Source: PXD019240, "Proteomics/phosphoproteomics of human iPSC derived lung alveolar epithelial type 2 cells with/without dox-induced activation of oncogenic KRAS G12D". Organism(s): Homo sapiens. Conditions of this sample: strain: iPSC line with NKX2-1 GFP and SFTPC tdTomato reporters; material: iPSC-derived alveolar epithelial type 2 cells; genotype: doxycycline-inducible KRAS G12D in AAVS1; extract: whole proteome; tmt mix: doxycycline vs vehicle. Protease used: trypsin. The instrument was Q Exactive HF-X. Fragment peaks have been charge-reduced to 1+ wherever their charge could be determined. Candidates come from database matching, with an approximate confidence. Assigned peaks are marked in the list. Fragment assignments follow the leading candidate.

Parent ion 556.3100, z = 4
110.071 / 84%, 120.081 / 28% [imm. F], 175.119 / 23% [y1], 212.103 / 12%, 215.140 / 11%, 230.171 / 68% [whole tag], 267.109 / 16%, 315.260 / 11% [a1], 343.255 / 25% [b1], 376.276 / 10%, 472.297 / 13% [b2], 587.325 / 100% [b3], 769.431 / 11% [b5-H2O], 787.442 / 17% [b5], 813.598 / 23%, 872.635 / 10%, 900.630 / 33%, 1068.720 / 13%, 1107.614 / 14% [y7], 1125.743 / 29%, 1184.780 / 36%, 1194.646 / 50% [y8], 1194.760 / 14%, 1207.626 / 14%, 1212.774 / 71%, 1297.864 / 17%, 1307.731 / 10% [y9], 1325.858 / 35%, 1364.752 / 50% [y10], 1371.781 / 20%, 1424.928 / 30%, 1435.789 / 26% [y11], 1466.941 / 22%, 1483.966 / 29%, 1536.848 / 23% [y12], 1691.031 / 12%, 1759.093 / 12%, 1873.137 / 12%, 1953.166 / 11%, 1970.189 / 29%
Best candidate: (+229.16)-IEDVTAGLSANK(+229.16)ENFR
Assignment confidence: 99%
Mods: a TMT 6/10/11-plex tag on the N-terminus and a TMT 6/10/11-plex tag on K12 | Elemental formula: C91[13C]8H162N24[15N]2O31 | Monoisotopic mass: 2221.2108 Da | Cleavages seen: 10 of 15 | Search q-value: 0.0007 | From protein: Pleckstrin homology domain-containing family A member 7 (PLEKHA7, Q6IQ23) | Organism: Homo sapiens | Precursor neutral mass: 2221.211 Da | Stretches of unproven order: A10-F15